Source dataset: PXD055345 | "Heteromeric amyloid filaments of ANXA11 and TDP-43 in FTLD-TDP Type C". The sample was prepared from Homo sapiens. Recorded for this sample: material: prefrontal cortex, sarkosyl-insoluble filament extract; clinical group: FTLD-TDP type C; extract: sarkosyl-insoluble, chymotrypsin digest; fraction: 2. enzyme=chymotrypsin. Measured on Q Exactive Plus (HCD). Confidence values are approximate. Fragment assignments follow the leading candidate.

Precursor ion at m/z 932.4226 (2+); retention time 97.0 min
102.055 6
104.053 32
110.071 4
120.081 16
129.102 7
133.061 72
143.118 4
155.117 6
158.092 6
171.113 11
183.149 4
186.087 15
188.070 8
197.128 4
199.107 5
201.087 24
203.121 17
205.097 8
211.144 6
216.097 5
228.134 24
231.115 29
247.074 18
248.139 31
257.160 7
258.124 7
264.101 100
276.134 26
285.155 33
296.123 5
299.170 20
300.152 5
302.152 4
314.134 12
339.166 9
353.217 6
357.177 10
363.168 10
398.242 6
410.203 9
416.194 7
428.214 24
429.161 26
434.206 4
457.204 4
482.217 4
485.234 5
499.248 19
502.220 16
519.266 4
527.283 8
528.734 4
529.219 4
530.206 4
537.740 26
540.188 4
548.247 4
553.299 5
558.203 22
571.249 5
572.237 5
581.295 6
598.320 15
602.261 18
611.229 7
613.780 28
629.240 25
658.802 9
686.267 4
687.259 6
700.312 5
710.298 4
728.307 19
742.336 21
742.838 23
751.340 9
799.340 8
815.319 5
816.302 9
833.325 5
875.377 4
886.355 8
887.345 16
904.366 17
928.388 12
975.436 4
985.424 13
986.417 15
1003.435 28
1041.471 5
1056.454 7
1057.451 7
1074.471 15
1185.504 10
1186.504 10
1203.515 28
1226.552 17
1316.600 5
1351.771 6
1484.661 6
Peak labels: 102.055 E immonium, 104.053 M immonium, 120.081 F immonium, 133.061 y1, 143.118 internal-AV-CO, 158.092 internal-NA-CO, 171.113 internal-AV, 186.087 internal-NA, 199.107 internal-PT, 201.087 internal-EA, 203.121 internal-VM-CO, 228.134 internal-IN, 231.115 internal-VM, 247.074 y2-NH3, 248.139 a2, 258.124 b2-H2O, 264.101 y2, 276.134 b2, 285.155 internal-NAV, 296.123 internal-PTD-H2O, 299.170 internal-INA, 300.152 internal-EAV, 302.152 internal-AVM, 314.134 internal-PTD, 339.166 internal-EIN-H2O, 357.177 internal-EIN, 363.168 y3, 398.242 internal-INAV, 416.194 y4-H2O, 428.214 internal-AEIN, 429.161 internal-PTDD, 434.206 y4, 457.204 b4-NH3, 548.247 y5, 558.203 internal-PTDDE, 571.249 b5-H2O, 572.237 b5-NH3, 629.240 internal-PTDDEA, 687.259 b6-NH3, 815.319 b7-H2O, 816.302 b7-NH3, 833.325 b7, 886.355 b8-H2O, 887.345 b8-NH3, 904.366 b8, 975.436 a9, 985.424 b9-H2O, 986.417 b9-NH3, 1003.435 b9, 1056.454 b10-H2O, 1057.451 b10-NH3, 1074.471 b10, 1185.504 b11-H2O, 1186.504 b11-H2O 13C, 1203.515 b11, 1316.600 b12, 1484.661 b14-NH3
What it could be:
1) QFPTDDEAVAEINAVMN	secure, 99%
Monoisotopic mass: 1862.8356 Da
Intensity explained: 69%
Bond coverage: 11 of 16
Protein match: Septin-8 (SEPTIN8, Q92599)
Protein positions: 216-232
Species: Homo sapiens
Order not fixed by the main ion series: Q1-F2, P3-E7